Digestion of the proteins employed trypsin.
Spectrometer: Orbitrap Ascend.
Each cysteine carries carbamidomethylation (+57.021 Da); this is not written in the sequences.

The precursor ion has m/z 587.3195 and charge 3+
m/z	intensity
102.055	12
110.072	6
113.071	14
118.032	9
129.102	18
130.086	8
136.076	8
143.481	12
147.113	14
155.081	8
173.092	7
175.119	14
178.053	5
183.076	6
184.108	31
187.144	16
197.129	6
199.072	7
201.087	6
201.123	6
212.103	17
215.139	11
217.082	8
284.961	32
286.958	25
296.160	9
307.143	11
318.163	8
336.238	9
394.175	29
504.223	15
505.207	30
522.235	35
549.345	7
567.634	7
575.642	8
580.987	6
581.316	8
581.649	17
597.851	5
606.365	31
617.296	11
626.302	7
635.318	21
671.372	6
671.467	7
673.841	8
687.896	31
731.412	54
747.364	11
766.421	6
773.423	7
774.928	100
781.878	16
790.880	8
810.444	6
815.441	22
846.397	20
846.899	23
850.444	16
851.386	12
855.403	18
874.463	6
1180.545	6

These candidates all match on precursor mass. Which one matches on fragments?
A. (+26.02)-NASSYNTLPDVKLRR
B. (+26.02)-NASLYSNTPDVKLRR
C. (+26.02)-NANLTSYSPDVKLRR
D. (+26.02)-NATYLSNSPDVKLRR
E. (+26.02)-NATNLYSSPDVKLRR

Choose A, (+26.02)-NASSYNTLPDVKLRR. Matched b and y ions per candidate: 10 for A, 7 for B, 6 for C, 6 for D and 6 for E.

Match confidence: probable, 85%
Peak identities: 113.071 -> a(1), 136.076 -> Y immonium, 175.119 -> y(1), 184.108 -> a(2), 212.103 -> b(2), 336.238 -> y(5)^2, 549.345 -> y(9)^2, 581.316 -> prec-H2O^3, 581.649 -> prec-NH3^3, 597.851 -> y(10)-NH3^2, 606.365 -> y(10)^2, 671.467 -> y(5), 687.896 -> y(11)^2, 731.412 -> y(12)^2, 766.421 -> y(13)-NH3^2, 774.928 -> y(13)^2, 810.444 -> y(14)^2